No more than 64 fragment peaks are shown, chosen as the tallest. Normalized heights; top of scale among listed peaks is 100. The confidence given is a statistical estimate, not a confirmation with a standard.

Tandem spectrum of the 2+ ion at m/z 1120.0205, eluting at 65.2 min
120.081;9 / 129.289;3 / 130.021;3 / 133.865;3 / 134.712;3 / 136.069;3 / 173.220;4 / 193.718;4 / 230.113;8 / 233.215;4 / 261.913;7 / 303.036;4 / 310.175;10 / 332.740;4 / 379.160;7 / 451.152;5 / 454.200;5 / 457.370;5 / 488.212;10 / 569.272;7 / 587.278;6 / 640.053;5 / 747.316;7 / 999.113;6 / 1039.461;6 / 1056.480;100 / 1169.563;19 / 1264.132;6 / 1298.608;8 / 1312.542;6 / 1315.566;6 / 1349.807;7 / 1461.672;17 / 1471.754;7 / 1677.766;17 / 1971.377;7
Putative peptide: VSFTQSQYELPFNEMQYK
Match confidence: 0.90
Lower-ranked matches: -
Elemental formula: C102H147N23O32S | Theoretical neutral mass: 2238.0303 Da | Bond coverage: 6 of 17 | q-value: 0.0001 | Protein match: Metal-staphylopine-binding protein CntA (cntA, A0A0H3JTL0) | Location: 515-532
Assigned peaks:
120.081;9 = immonium F / 129.289;3 = ? / 130.021;3 = ? / 133.865;3 = ? / 134.712;3 = ? / 136.069;3 = ? / 173.220;4 = ? / 193.718;4 = ? / 230.113;8 = TQ internal / 233.215;4 = ? / 261.913;7 = ? / 303.036;4 = ? / 310.175;10 = y2 / 332.740;4 = ? / 379.160;7 = SQY internal / 451.152;5 = ? / 454.200;5 = ? / 457.370;5 = ? / 488.212;10 = PFNE internal / 569.272;7 = y4 / 587.278;6 = ? / 640.053;5 = ? / 747.316;7 = PFNEMQ internal / 999.113;6 = ? / 1039.461;6 = y8-17 / 1056.480;100 = y8 / 1169.563;19 = y9 / 1264.132;6 = ? / 1298.608;8 = y10 / 1312.542;6 = ? / 1315.566;6 = ? / 1349.807;7 = ? / 1461.672;17 = y11 / 1471.754;7 = ? / 1677.766;17 = ? / 1971.377;7 = ?

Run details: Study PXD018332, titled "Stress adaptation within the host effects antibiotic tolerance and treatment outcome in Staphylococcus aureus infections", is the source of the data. The biological material was derived from Staphylococcus aureus. Sample details: extract: insoluble protein fraction, trypsin digest. Protease used: trypsin. Recorded on Q Exactive.